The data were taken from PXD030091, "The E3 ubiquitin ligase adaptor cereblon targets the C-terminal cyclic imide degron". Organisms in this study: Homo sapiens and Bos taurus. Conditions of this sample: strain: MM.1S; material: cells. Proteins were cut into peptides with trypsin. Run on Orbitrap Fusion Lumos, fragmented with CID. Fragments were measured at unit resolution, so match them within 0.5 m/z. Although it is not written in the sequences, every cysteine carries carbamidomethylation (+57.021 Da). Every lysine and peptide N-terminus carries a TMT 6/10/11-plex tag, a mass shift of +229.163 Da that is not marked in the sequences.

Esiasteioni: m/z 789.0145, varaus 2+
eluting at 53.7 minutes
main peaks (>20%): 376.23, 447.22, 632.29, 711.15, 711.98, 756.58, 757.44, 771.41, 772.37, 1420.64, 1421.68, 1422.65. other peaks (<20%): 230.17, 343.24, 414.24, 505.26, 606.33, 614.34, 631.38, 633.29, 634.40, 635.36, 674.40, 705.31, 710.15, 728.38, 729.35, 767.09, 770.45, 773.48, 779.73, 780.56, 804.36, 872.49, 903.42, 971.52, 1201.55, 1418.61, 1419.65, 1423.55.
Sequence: SKVVVTEK
Confidence: confident, 99%
PTMs: only the fixed ones
Calculated mass: 1576.0168 Da
Mass error: -1.5 ppm
Protein: Nucleosome assembly protein 1-like 4 (NAP1L4, Q99733)
Residues: 139-146
Taxon: Homo sapiens
Measured neutral mass: 1576.014 Da
Order not shown by the fragments: none
Assigned peaks: 376.23: y1; 505.26: y2; 606.33: y3; 705.31: y4; 804.36: y5; 903.42: y6; 631.38: y7^2; 674.40: b2; 773.48: b3; 872.49: b4; 971.52: b5; 1201.55: b7; 756.58: b3-NH3; 757.44: b3-NH3 isotope